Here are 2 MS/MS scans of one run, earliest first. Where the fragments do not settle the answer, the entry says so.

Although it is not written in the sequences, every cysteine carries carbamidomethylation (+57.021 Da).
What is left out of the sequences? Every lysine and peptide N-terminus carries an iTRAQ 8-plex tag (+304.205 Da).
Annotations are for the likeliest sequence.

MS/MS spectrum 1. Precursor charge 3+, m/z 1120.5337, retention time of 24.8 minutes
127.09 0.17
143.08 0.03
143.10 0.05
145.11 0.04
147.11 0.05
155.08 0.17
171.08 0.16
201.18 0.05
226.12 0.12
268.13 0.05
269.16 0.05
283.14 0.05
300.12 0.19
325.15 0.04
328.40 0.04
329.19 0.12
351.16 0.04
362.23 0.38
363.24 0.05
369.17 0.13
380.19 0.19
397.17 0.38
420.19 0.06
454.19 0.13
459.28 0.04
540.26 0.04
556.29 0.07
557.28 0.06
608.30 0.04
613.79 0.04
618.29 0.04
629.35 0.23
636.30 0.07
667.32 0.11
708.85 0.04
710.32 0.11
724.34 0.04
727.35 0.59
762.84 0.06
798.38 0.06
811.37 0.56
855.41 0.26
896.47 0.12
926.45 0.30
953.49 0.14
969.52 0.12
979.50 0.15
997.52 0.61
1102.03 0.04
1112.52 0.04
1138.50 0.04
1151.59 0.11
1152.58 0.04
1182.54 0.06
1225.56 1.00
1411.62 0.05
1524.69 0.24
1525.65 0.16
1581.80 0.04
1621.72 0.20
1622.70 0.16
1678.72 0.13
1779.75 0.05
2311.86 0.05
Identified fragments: 329.19 [y3 +GPR], 557.28 [y5 +PM], 727.35 [y7 +P(ox)G], 798.38 [y8 +A], 855.41 [y9 +G], 926.45 [y10 +A], 1112.52 [y12 +GE], 1225.56 [y13 +P(ox)], 1411.62 [y15 +GE], 1524.69 [y16 +P(ox)], 762.84 [y16^2], 1621.72 [y17 +P], 811.37 [y17^2], 1678.72 [y18 +G], 362.23 [b1 +G], 459.28 [b2 +P], 629.35 [b4 +P(ox)G], 896.47 [b7 +PP(ox)G], 997.52 [b8 +T], 1151.59 [b10 +PG], 540.26 [y5-NH3], 710.32 [y7-NH3], 979.50 [b8-H2O], 969.52 [a8], 127.09 [internal GP-CO], 143.08 [internal P(ox)G-CO], 155.08 [internal GP], 171.08 [internal P(ox)G], 226.12 [internal PQ], 268.13 [internal PP(ox)G], 283.14 [internal GPQ], 300.12 [internal P(ox)GE], 325.15 [internal GPP(ox)G], 369.17 [internal PP(ox)GT], 380.19 [internal PGPQ], 397.17 [internal PP(ox)GE]
Candidates:
  GPP(ox)GPP(ox)GTPGPQGFTGPP(ox)GEP(ox)GEAGAP(ox)GPMGPR (0.70)

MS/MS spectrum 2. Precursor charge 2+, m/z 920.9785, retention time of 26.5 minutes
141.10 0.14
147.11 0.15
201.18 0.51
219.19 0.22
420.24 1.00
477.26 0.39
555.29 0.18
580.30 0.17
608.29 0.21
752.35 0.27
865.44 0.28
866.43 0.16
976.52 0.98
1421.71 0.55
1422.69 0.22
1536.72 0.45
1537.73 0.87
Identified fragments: 555.29 [y5], 976.52 [y10], 1421.71 [y15], 420.24 [b1 +D], 477.26 [b2 +G], 608.29 [b3 +M], 752.35 [b5 +SG], 865.44 [b6 +L], 580.30 [a3]
Candidates:
  DGMSGLPGPIGPP(ox)GP(ox)R (0.10)
  DGMSGLPGPIGP(ox)P(ox)GPR (0.10)
  DGMSGLP(ox)GPIGPP(ox)GPR (0.10)

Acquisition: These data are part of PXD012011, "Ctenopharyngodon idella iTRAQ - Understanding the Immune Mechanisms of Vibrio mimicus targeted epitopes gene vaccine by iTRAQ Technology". Species: Ctenopharyngodon idella. The peptides result from digestion with trypsin. Spectrometer: Q Exactive.